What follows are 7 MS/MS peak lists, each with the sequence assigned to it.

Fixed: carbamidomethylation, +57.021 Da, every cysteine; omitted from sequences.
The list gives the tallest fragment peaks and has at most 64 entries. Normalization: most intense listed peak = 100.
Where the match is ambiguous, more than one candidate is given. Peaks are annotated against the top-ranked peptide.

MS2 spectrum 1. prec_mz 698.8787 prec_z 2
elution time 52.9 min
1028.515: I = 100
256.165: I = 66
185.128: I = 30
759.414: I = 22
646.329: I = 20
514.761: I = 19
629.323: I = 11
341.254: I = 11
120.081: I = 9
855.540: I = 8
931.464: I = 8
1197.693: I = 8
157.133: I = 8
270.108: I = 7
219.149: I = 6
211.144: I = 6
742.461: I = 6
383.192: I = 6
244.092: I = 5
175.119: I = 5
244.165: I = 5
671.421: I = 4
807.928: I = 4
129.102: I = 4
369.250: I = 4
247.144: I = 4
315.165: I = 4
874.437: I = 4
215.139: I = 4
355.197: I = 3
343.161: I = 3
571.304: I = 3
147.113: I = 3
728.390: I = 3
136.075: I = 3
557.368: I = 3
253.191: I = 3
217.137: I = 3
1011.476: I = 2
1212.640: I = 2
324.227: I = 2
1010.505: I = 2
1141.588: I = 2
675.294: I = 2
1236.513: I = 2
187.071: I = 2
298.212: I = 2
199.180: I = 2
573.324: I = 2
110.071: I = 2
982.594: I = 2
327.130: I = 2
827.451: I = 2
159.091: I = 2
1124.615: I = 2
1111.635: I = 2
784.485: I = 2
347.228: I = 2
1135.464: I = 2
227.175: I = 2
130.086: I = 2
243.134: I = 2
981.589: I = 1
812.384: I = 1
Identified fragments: y1 175.119, y5 646.329, y6 759.414, y7 874.437, y8 931.464, y9 1028.515, y9++ 514.761, y10++ 571.304, y11 1212.640, b2 185.128, b3 256.165, b4 369.250, y9-H2O 1010.505, a2 157.133, a4 341.254, internal LP 211.144, internal PGD 270.108, internal LPGD 383.192, W immonium 159.091
Candidate: LAALPGDLPSWTR
Est. probability: 99%
Alternative assignments: none

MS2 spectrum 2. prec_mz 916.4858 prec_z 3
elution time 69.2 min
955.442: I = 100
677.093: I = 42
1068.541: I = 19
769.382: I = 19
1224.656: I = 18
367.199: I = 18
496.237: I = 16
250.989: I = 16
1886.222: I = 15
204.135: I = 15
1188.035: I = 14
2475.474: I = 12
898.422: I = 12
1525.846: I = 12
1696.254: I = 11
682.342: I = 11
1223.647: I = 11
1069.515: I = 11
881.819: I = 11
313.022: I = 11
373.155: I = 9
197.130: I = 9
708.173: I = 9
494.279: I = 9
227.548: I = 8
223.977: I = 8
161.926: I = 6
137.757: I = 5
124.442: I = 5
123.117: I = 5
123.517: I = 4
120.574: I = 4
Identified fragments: y2 204.135, y3 367.199, y4 496.237, y6 682.342, y7 769.382, y8 898.422, y9 955.442, b11 1223.647, internal PV 197.130
Candidate: IFHKDPDVTVAPVFLLGESSVEYGK
Est. probability: 90%
Alternative assignments: none

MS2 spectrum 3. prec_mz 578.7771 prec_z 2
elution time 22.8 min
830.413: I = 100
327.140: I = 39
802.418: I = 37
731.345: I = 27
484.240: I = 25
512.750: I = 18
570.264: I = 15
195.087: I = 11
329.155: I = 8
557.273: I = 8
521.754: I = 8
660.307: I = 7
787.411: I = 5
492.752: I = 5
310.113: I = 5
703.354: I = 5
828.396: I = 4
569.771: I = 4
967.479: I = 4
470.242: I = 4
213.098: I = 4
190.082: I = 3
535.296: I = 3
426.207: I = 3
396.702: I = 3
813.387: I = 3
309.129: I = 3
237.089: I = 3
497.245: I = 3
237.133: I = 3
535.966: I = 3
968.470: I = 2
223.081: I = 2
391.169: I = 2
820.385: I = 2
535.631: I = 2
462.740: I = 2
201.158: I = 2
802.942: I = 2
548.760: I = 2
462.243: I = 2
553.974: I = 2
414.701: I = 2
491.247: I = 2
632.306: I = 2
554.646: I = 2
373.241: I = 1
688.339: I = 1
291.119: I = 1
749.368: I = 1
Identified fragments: y2 190.082, y3 327.140, y8 828.396, y8++ 414.701, y9++ 492.752, b2 329.155, b3 426.207, b4 497.245, b5 660.307, b6 731.345, b7 830.413, b8 967.479, b8++ 484.240, b9++ 512.750, y3-H2O 309.129, y3-NH3 310.113, b7-NH3 813.387, a6 703.354, a7 802.418, precursor-H2O++ 569.771, precursor-NH3++ 570.264, internal HG 195.087, internal VH 237.133
Candidate: [Carbamyl]-ERPAYAVHGN
Est. probability: 99%
Alternative assignments: none

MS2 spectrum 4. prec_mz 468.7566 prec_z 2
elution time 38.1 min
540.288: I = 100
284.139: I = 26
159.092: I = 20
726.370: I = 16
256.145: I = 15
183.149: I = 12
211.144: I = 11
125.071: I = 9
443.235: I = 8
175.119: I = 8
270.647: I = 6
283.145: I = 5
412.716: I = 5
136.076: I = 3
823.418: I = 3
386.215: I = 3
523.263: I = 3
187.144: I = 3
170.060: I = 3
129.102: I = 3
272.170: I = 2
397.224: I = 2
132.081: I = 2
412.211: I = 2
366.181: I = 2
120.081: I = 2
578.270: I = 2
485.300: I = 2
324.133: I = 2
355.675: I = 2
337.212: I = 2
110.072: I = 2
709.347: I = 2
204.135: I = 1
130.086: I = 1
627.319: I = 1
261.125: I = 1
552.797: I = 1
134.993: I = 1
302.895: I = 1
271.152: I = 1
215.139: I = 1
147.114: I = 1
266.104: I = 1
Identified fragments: y1 175.119, y3 386.215, y4 443.235, y5 540.288, y5++ 270.647, y6 726.370, y7 823.418, y7++ 412.211, b2 211.144, b3 397.224, y2-H2O 271.152, y5-NH3 523.263, y6-NH3 709.347, a2 183.149, internal PW-CO 256.145, internal PW 284.139, W immonium 159.092
Candidate: IPWPGPNR
Est. probability: 99%
Alternative assignments: none

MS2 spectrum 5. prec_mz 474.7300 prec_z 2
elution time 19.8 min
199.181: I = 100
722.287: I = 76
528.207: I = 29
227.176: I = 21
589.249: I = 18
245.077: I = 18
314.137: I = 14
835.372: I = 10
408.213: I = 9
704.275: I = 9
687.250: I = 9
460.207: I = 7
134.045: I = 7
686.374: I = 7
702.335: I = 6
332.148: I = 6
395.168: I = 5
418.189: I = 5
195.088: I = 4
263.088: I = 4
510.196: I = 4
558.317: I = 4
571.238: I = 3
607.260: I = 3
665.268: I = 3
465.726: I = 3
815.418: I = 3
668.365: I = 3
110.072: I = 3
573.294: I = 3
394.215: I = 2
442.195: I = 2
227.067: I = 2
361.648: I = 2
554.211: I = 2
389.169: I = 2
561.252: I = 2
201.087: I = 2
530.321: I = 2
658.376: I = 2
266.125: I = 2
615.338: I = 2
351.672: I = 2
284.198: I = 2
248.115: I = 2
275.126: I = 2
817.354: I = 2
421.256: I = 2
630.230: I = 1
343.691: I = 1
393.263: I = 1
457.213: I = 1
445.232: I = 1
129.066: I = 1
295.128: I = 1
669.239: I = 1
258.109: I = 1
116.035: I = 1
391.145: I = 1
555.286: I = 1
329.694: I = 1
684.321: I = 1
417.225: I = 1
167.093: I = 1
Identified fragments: y1 134.045, y2 263.088, y4 391.145, y5 528.207, y6 665.268, y7 722.287, y7++ 361.648, y8 835.372, y8++ 418.189, b2 227.176, b3 284.198, b4 421.256, b5 558.317, b6 615.338, b7 686.374, b7++ 343.691, b8 815.418, b8++ 408.213, y1-H2O 116.035, y2-H2O 245.077, y5-H2O 510.196, y7-H2O 704.275, y8-H2O 817.354, b7-H2O 668.365, a2 199.181, a4 393.263, a5 530.321, a7 658.376, precursor-H2O++ 465.726, internal GA 129.066, internal GH-CO 167.093, internal GH 195.088, internal AE 201.087, internal GAE 258.109, internal HGA 266.125, internal HH 275.126, internal GHH 332.148, internal GHHG 389.169, internal HGAE 395.168, internal IGHH 445.232, H immonium 110.072
Candidate: LIGHHGAED
Est. probability: 99%
Alternative assignments: none

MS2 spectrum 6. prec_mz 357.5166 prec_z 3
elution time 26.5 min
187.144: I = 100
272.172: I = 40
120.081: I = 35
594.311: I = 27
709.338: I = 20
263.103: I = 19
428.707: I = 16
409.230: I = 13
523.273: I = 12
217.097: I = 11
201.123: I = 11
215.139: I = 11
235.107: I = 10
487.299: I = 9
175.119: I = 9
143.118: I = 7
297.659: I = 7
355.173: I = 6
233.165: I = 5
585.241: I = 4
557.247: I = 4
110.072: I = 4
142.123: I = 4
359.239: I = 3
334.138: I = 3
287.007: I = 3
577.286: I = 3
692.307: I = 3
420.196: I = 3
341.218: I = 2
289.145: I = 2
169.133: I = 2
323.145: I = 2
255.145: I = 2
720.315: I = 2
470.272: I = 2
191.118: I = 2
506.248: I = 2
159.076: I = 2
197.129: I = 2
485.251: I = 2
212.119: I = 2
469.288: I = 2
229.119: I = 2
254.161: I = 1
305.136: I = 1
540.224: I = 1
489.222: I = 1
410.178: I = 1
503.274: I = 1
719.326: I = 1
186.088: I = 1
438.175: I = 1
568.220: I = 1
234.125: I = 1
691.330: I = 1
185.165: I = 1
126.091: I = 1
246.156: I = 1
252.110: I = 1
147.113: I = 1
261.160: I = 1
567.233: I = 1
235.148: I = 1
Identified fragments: y1 175.119, y2 272.172, y3 409.230, y4 523.273, y5 594.311, y5++ 297.659, y6 709.338, y6++ 355.173, y7++ 428.707, y8++ 485.251, b2 215.139, y2-H2O 254.161, y2-NH3 255.145, y4-NH3 506.248, y5-NH3 577.286, y5-NH3++ 289.145, y6-H2O 691.330, y6-NH3 692.307, y7-NH3++ 420.196, b2-H2O 197.129, a2 187.144, internal AN 186.088, internal LF-CO 233.165, internal FD-CO 235.107, internal NH 252.110, internal LF 261.160, internal FD 263.103, internal ANH 323.145, internal FDA 334.138, internal DANH 438.175, H immonium 110.072, F immonium 120.081
Candidate: TLFDANHPR
Est. probability: 99%
Alternative assignments: none

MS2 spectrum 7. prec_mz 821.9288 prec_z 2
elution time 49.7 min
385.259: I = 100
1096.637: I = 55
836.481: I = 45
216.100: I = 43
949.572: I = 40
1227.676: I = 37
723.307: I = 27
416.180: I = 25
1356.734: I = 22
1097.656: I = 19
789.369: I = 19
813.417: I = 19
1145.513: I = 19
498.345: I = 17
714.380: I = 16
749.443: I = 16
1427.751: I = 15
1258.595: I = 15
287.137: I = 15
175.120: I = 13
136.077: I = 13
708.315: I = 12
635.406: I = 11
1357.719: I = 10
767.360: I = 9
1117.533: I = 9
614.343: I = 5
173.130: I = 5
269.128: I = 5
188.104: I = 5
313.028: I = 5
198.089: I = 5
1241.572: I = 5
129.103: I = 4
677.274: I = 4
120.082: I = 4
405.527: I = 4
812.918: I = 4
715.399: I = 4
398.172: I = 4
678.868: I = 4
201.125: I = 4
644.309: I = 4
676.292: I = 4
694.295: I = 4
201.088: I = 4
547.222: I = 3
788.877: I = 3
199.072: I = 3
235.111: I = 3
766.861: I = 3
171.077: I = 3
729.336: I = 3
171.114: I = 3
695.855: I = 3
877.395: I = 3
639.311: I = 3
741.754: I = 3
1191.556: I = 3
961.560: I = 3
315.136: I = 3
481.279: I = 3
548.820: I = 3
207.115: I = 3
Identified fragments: y1 175.120, y3 385.259, y4 498.345, y5 635.406, y6 749.443, y7 836.481, y8 949.572, y9 1096.637, y9++ 548.820, y10 1227.676, y10++ 614.343, y11 1356.734, y11++ 678.868, y12 1427.751, y12++ 714.380, b2 216.100, b3 287.137, b4 416.180, b5 547.222, b6 694.295, b10 1145.513, b11 1258.595, b2-H2O 198.089, b2-NH3 199.072, b3-H2O 269.128, b4-H2O 398.172, b6-NH3 677.274, b7-H2O 789.369, b8-NH3 877.395, b11-NH3 1241.572, a2 188.104, precursor-H2O++ 812.918, precursor-NH3++ 813.417, internal LS-CO 173.130, internal AE 201.088, internal LS 201.125, F immonium 120.082
Candidate: NTAEMFLSNHIPLR
Est. probability: 99%
Alternative assignments: none

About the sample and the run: The origin of the sample is Homo sapiens. The experiment used HCD for fragmentation.